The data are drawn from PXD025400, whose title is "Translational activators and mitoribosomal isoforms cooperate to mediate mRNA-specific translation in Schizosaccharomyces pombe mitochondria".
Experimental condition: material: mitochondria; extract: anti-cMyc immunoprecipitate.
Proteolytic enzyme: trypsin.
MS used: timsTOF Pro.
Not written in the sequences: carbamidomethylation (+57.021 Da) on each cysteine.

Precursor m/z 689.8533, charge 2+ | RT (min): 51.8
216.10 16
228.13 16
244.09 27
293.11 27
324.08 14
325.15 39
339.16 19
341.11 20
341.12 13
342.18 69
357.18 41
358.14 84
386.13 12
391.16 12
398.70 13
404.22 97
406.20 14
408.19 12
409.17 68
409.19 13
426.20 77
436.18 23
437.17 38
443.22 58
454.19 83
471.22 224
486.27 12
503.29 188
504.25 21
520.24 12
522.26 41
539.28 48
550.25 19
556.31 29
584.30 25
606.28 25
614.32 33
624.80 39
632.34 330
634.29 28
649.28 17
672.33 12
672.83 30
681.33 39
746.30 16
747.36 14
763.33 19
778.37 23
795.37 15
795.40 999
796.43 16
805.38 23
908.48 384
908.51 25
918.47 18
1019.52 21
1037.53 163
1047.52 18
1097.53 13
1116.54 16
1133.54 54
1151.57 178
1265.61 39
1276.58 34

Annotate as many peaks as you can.
y3 +QTR at 404.22, y4 +V at 503.29, y5 +E at 632.34, y6 +Y at 795.40, y7 +I at 908.48, y8 +E at 1037.53, y9 +N at 1151.57, y10 +N at 1265.61, b2 +IN at 228.13, b3 +N at 342.18, b4 +E at 471.22, b5 +I at 584.30, b6 +Y at 747.36, y4-NH3 at 486.27, y5-H2O at 614.32, y6-NH3 at 778.37, y8-H2O at 1019.52, y10-NH3²⁺ at 624.80, b3-NH3 at 325.15, b4-NH3 at 454.19, a4 at 443.22, a5 at 556.31, prec-NH3²⁺ at 681.33, int. NE-CO at 216.10, int. NE at 244.09, int. YE at 293.11, int. NEI-H2O at 339.16, int. NEI at 357.18, int. NNE at 358.14, int. EIY at 406.20, int. NEIY at 520.24

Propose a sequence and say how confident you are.
1. INNEIYEVQTR (prob. 0.99)